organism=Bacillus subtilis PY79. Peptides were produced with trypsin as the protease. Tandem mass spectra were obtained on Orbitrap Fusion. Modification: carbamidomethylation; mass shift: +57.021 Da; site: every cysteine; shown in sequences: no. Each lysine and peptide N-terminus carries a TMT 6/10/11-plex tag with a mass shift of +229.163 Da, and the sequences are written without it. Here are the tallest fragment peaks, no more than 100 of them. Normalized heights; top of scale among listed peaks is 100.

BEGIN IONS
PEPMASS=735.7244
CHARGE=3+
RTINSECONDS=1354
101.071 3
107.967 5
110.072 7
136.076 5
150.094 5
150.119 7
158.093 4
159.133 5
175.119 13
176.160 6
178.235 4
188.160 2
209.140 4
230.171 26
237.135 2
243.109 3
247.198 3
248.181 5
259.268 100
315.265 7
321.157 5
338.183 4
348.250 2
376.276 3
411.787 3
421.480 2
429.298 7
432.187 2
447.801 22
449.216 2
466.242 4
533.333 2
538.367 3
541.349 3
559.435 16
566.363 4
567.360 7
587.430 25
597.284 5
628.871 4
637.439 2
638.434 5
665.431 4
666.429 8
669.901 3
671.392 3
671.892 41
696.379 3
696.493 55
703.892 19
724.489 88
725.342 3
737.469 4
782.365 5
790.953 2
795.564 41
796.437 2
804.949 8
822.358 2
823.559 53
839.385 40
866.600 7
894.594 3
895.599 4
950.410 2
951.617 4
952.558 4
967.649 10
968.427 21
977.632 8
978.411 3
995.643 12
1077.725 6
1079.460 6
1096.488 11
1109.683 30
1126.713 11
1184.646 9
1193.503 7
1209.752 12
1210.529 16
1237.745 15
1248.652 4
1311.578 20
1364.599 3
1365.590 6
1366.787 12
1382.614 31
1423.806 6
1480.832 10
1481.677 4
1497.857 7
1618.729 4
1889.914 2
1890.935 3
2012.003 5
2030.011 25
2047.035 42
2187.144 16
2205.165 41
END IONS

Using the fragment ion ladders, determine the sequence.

The precursor's neutral mass is 2204.151 Da, given m/z 735.7244 and charge 3+.

We read the y series from the C-terminus, starting from water plus a proton (19.018):
y1 175.119: +156.101 = R
y2 338.183: +163.064 = Y
y3 466.242: +128.059 = Q
y4 597.284: +131.042 = M
y5 725.342: +128.058 = Q
y6 782.365: +57.023 = G
y7 839.385: +57.020 = G
y8 968.427: +129.042 = E
y9 1096.488: +128.061 = Q
y10 1210.529: +114.041 = N
y11 1311.578: +101.049 = T
y12 1382.614: +71.036 = A
y13 1481.677: +99.063 = V
y14 1618.729: +137.052 = H
Gap between the last y ion and the whole peptide (MH+): 586.43 = K(+229.16) with the terminal +229.16

From a start of one proton (1.007), the b ions read from the N-terminal end:
b1 587.430: +586.423 = K(+229.16) with the terminal +229.16
b2 724.489: +137.059 = H
b3 823.559: +99.070 = V
b4 894.594: +71.035 = A
b5 995.643: +101.049 = T
b6 1109.683: +114.040 = N
b7 1237.745: +128.062 = Q
b8 1366.787: +129.042 = E
b9 1423.806: +57.019 = G
b10 1480.832: +57.026 = G

The matched peptide reads KHVATNQEGGQMQYR and has a calculated mass of 2204.153 Da.

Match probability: 99%
Assigned peaks:
| m/z | ion |
|---|---|
| 101.071 | imm Q |
| 110.072 | imm H |
| 136.076 | imm Y |
| 158.093 | y1-NH3 |
| 175.119 | y1 |
| 209.140 | int HV-CO |
| 230.171 | whole tag |
| 237.135 | int HV |
| 243.109 | int NQ |
| 321.157 | y2-NH3 |
| 338.183 | y2 |
| 447.801 | b4++ |
| 449.216 | y3-NH3 |
| 466.242 | y3 |
| 559.435 | a1 |
| 587.430 | b1 |
| 597.284 | y4 |
| 696.493 | a2 |
| 703.892 | b9-NH3++ |
| 724.489 | b2 |
| 725.342 | y5 |
| 782.365 | y6 |
| 795.564 | a3 |
| 796.437 | b11-NH3++ |
| 804.949 | b11++ |
| 822.358 | y7-NH3 |
| 823.559 | b3 |
| 839.385 | y7 |
| 866.600 | a4 |
| 894.594 | b4 |
| 950.410 | y8-H2O |
| 967.649 | a5 |
| 968.427 | y8 |
| 977.632 | b5-H2O |
| 995.643 | b5 |
| 1079.460 | y9-NH3 |
| 1096.488 | y9 |
| 1109.683 | b6 |
| 1193.503 | y10-NH3 |
| 1209.752 | a7 |
| 1210.529 | y10 |
| 1237.745 | b7 |
| 1311.578 | y11 |
| 1364.599 | y12-H2O |
| 1365.590 | y12-NH3 |
| 1366.787 | b8 |
| 1382.614 | y12 |
| 1423.806 | b9 |
| 1480.832 | b10 |
| 1481.677 | y13 |
| 1618.729 | y14 |
| 2205.165 | precursor |